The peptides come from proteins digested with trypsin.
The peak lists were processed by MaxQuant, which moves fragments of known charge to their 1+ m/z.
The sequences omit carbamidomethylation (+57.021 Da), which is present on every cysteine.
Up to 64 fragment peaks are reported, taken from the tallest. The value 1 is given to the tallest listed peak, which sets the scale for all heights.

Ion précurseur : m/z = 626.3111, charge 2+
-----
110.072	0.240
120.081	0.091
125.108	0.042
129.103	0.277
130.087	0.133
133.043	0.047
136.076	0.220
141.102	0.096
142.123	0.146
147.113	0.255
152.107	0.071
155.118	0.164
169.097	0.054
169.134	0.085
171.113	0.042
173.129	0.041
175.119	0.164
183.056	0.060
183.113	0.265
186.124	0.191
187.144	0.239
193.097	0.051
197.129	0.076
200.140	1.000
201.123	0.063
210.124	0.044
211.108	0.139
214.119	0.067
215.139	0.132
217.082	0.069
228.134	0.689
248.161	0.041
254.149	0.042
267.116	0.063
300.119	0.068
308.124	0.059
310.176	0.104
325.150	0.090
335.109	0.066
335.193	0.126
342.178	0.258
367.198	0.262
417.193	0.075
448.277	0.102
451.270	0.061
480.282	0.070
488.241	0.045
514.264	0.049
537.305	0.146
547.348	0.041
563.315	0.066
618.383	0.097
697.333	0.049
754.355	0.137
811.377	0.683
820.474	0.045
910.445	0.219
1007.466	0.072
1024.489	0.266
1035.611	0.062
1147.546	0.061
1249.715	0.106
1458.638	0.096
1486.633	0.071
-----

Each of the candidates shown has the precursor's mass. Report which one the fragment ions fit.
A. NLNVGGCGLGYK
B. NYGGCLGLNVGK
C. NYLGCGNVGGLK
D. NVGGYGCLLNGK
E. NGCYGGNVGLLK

A = NLNVGGCGLGYK.

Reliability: 99%
Explained peaks: 147.113 -> y1 | 310.176 -> y2 | 367.198 -> y3 | 480.282 -> y4 | 537.305 -> y5 | 697.333 -> y6 | 754.355 -> y7 | 811.377 -> y8 | 910.445 -> y9 | 1024.489 -> y10 | 228.134 -> b2 | 342.178 -> b3 | 129.103 -> y1-H2O | 130.087 -> y1-NH3 | 1007.466 -> y10-NH3 | 210.124 -> b2-H2O | 211.108 -> b2-NH3 | 325.150 -> b3-NH3 | 200.140 -> a2 | 171.113 -> GL internal | 186.124 -> NV-CO internal | 214.119 -> NV internal | 133.043 -> imm. C(cam) | 136.076 -> imm. Y